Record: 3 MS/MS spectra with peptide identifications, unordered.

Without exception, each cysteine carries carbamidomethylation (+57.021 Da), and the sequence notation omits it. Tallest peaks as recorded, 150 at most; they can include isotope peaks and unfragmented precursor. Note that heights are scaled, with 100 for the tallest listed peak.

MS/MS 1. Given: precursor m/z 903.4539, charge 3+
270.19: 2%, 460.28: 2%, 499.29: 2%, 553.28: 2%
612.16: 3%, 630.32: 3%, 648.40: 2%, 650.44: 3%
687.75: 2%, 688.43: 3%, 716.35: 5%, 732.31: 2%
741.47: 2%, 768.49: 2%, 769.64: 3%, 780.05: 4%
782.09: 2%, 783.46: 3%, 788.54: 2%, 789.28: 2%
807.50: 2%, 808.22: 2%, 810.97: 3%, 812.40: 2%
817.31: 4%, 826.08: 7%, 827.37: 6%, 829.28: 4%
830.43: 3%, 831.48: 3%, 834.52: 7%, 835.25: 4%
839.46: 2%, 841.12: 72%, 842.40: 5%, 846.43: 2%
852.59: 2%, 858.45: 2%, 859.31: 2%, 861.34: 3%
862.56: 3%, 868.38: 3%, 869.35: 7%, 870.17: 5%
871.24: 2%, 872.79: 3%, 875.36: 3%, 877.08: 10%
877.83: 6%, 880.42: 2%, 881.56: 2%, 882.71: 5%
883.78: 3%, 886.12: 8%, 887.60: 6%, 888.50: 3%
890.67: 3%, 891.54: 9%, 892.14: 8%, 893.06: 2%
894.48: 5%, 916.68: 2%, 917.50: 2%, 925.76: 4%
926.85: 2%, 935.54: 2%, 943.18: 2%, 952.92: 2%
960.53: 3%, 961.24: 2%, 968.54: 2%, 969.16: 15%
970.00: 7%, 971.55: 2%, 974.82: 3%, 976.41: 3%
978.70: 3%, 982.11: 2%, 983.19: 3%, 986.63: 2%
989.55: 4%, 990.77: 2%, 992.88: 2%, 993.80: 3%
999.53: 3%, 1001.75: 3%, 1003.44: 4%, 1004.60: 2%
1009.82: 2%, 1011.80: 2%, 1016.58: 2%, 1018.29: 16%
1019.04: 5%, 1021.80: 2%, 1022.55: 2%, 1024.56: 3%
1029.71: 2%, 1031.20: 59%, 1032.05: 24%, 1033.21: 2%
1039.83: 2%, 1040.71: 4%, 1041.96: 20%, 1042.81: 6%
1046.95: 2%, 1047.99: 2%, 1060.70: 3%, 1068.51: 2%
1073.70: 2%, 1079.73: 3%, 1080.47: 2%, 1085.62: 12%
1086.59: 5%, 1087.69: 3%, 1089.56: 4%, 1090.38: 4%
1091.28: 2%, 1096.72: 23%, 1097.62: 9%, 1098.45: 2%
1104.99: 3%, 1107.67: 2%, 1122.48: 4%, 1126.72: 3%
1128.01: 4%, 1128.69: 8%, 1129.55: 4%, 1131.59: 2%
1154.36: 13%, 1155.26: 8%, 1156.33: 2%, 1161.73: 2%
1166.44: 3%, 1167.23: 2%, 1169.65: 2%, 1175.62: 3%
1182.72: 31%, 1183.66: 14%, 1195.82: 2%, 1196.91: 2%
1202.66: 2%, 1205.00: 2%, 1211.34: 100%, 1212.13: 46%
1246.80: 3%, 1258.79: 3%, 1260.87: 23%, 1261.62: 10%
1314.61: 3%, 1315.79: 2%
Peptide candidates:
1. STVGGDMPLLSLGGYEKDAESVLNGAK (very strong, 99%)
Share of listed intensity explained: 37%
Fragment ions: 688.43 y7; 1003.44 y10; 1031.20 y20^2; 1096.72 y21^2; 1154.36 y22^2; 1182.72 y23^2; 1211.34 y24^2; 841.12 y25^3; 648.40 b7; 1260.87 y25^2 or y12; 1004.60 y10+i

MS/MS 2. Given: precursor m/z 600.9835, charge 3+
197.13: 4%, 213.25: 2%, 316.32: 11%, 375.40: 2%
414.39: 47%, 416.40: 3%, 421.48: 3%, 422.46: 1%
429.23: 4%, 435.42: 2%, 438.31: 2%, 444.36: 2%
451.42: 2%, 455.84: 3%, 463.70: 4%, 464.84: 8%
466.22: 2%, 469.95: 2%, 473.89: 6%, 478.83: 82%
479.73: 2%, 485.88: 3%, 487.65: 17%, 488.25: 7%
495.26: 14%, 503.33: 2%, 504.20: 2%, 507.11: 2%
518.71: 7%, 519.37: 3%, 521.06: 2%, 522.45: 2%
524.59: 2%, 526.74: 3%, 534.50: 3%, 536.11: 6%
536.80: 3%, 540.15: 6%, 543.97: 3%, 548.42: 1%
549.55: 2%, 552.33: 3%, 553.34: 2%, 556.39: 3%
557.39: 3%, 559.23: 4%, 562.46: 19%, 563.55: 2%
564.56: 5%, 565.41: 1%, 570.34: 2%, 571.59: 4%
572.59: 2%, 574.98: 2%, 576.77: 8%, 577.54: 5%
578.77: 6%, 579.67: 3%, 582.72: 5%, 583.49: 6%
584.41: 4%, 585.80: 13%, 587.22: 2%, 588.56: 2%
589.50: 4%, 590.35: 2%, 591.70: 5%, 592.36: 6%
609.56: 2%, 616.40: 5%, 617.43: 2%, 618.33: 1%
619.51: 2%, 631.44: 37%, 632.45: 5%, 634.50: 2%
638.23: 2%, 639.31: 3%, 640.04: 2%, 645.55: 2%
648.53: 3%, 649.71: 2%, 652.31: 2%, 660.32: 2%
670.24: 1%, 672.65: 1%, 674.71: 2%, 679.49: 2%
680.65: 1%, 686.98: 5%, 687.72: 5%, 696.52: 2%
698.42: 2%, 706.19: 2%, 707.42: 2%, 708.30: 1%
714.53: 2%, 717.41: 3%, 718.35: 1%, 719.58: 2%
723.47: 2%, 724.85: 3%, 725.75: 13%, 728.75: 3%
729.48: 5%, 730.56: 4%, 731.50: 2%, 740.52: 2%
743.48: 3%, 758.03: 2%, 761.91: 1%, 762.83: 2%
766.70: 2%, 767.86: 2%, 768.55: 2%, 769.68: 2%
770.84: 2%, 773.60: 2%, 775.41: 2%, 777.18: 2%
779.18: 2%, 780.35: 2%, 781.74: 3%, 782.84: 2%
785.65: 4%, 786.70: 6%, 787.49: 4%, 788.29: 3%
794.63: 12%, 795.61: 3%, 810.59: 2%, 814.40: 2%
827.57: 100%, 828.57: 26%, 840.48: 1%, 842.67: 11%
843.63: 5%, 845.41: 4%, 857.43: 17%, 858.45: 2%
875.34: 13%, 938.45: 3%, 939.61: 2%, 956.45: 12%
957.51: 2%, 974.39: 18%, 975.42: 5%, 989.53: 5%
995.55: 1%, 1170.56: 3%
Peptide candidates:
1. TFYM(+15.99)SAGTVPVPIVFR (very strong, 99%)
Share of listed intensity explained: 50%
Fragment ions: 631.44 y5; 316.32 y5^2; 827.57 y7; 414.39 y7^2; 559.23 b4; 717.41 b6; 875.34 b8; 974.39 b9; 487.65 b9^2; 1170.56 b11; 585.80 b11^2; 857.43 b8-H2O; 956.45 b9-H2O; 478.83 b9-H2O^2; 632.45 y5+i; 718.35 b6+i; 828.57 y7+i; 858.45 b8-H2O+i; 957.51 b9-H2O+i; 975.42 b9+i

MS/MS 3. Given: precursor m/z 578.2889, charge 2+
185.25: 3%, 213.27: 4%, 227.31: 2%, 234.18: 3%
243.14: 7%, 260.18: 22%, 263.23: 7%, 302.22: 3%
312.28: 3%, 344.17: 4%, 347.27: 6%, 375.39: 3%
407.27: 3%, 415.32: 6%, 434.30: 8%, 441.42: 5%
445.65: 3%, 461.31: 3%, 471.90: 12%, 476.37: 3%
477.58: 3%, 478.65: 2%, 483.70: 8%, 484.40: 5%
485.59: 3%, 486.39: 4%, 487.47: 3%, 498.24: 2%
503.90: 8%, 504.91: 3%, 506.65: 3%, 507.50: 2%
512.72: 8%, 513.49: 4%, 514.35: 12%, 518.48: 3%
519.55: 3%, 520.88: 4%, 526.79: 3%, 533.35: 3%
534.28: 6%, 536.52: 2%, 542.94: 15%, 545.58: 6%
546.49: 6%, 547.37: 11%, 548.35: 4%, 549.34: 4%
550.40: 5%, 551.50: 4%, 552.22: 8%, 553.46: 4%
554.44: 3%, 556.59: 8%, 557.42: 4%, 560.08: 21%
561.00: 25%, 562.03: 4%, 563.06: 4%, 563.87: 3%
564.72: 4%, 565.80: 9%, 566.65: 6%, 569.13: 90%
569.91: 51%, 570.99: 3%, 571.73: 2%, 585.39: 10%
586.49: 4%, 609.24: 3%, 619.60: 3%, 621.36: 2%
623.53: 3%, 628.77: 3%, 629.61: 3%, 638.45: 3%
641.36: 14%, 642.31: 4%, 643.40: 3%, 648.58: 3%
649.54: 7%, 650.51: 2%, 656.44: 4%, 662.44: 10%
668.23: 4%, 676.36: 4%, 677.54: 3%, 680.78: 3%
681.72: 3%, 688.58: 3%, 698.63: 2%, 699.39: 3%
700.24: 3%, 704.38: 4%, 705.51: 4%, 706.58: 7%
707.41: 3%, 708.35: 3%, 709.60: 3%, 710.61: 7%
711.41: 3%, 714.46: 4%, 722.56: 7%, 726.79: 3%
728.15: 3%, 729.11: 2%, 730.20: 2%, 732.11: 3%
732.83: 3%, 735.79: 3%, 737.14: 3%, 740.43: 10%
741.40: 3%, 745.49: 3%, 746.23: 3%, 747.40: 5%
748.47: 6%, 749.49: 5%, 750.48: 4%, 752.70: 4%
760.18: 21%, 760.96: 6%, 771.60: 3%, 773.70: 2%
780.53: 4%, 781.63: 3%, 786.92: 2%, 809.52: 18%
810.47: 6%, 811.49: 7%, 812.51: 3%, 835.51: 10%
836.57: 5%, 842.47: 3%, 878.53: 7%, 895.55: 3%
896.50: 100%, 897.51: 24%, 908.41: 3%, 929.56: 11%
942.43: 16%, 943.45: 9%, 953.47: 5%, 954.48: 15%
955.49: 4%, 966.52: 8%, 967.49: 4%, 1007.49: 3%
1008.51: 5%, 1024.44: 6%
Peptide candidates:
1. MQSFDISISK (very strong, 99%)
Share of listed intensity explained: 31%
Protein's organism: Magallana gigas
Fragment ions: 234.18 y2; 434.30 y4; 547.37 y5; 662.44 y6; 809.52 y7; 896.50 y8; 260.18 b2; 609.24 b5; 878.53 y8-H2O; 503.90 y9-H2O^2; 243.14 b2-NH3; 704.38 b6-H2O; 569.13 precursor-H2O^2; 548.35 y5+i; 810.47 y7+i; 897.51 y8+i

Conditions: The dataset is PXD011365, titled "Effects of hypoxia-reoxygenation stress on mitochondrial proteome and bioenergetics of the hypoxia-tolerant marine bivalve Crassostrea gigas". The analysed material came from Magallana gigas. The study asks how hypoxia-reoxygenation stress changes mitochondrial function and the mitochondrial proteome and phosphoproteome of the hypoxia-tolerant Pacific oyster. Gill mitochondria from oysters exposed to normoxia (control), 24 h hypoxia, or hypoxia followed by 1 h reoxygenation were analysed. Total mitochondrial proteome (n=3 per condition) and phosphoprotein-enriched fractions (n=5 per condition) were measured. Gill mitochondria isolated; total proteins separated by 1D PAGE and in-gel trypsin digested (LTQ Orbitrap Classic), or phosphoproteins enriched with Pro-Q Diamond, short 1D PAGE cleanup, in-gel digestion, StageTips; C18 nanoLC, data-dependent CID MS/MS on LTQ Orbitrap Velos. Cleavage enzyme: trypsin. Fragment tolerance: 0.5 m/z.